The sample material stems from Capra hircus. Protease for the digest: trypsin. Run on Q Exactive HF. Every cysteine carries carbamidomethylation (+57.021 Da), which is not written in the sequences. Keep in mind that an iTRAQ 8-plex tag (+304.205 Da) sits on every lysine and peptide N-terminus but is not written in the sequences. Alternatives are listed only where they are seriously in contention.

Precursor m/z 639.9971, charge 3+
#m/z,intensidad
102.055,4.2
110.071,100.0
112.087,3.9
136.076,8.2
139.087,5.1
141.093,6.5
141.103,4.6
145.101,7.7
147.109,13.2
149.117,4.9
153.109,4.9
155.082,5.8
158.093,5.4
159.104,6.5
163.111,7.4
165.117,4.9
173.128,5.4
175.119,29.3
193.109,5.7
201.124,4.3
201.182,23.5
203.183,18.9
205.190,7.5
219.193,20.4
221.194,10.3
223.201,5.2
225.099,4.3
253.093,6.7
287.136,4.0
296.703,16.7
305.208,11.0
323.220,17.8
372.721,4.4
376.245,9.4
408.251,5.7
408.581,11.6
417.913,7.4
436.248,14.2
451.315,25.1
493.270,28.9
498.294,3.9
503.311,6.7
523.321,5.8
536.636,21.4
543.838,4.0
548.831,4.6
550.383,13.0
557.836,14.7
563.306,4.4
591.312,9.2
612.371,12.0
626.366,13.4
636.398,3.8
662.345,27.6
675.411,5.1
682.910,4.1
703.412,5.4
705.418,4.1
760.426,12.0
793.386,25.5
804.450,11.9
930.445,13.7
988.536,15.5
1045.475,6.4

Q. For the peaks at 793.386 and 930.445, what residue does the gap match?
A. The two peaks differ by 137.059; this matches histidine (H), residue mass 137.059.

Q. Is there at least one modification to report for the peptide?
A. None to report.

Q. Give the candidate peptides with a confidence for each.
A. MGPLGLDHMASSIER - high

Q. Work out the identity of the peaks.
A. 102.055 = immonium E | 110.071 = immonium H | 112.087 = immonium R-NH3 | 155.082 = internal-GP | 158.093 = y1-NH3 | 173.128 = internal-SI-CO | 175.119 = y1 | 201.124 = internal-SI | 225.099 = internal-DH-CO | 253.093 = internal-DH | 287.136 = y2-NH3 | 408.251 = a1 | 436.248 = b1 | 493.270 = b2 | 563.306 = b8++ | 591.312 = y5 | 662.345 = y6 | 675.411 = a4 | 703.412 = b4 | 760.426 = b5 | 793.386 = y7 | 930.445 = y8 | 988.536 = b7 | 1045.475 = y9

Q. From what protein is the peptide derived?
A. RRM domain-containing protein (A0A8C2P474), residues 483 to 497 (not unique: other genes encoding it, 3).

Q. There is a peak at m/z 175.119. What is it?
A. Assignment for m/z 175.119: y1, i.e. the last residue (R), charge 1+.